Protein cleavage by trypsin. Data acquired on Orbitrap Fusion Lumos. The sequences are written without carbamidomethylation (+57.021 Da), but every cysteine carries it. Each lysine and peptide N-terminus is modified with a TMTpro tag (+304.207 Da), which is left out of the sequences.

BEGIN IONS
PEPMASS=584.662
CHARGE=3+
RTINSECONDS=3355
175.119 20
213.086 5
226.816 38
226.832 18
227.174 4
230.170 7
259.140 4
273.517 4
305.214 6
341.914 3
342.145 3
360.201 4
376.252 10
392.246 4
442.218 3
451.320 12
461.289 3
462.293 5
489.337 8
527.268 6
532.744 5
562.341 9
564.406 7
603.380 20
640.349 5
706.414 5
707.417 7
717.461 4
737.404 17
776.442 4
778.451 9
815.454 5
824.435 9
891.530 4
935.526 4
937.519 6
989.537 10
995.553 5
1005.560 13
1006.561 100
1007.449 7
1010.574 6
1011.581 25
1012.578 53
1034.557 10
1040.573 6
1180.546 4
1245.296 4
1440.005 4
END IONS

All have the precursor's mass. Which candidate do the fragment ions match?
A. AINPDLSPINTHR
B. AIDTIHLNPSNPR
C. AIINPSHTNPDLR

A; AINPDLSPINTHR.

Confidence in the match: confident, 99%
Fragment assignments: y1 at 175.119; cleaved tag at 305.214; y6-H2O++ at 360.201; b1 at 376.252; b2 at 489.337; y4 at 527.268; b3 at 603.380; y5 at 640.349; y6 at 737.404; b5 at 815.454; y7 at 824.435; y8 at 937.519